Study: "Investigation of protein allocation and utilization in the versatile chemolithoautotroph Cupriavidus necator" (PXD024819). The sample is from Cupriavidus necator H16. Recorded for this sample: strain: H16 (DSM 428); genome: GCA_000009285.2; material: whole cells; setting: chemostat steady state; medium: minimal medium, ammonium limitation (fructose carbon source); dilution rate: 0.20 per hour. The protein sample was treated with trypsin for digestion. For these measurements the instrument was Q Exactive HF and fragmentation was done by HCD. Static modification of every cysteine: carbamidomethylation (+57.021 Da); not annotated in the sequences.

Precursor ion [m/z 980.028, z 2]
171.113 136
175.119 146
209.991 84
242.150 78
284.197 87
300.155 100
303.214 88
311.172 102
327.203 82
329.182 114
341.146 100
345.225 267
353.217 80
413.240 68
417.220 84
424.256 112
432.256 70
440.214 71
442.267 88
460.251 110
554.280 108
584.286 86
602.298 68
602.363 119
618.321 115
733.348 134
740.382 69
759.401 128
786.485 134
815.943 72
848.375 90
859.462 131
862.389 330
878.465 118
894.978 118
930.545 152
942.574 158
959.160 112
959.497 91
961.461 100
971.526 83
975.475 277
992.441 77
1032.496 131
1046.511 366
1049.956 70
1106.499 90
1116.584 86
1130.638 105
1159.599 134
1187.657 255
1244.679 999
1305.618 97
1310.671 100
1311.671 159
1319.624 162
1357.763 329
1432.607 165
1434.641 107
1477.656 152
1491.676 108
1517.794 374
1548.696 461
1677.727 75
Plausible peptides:
1) GLASLCIGGGMGVALAVERK (99%)
Formula: C83H147N25O25S2; Cleavages seen: 13 of 19; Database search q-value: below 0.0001; Protein match: Acetyl-CoA acetyltransferase (phaA, P14611); Position in protein: 374-393; Organism: Cupriavidus necator; Order not shown by the fragments: G1-L2, G10-M11, G12-V13, A14-L15, A16-V17, R19-K20
Annotation: 1244.679 is y13, 1517.794 is y15, 1357.763 is y14, 1187.657 is y12, 942.574 is y9, 171.113 is b2, 786.485 is y7, 859.462 is y17^2+, 759.401 is y15^2+, 602.363 is y5, 894.978 is y18^2+, 329.182 is b4, 424.256 is b5-18, 1130.638 is y11, 311.172 is b4-18, 300.155 is int. AVE, 303.214 is y2, 442.267 is b5, 284.197 is int. VAL, 584.286 is b6-18, 971.526 is parent-17^2+, 242.150 is b3, 815.943 is y16^2+, 432.256 is y3, 602.298 is b6, 413.240 is int. LAVE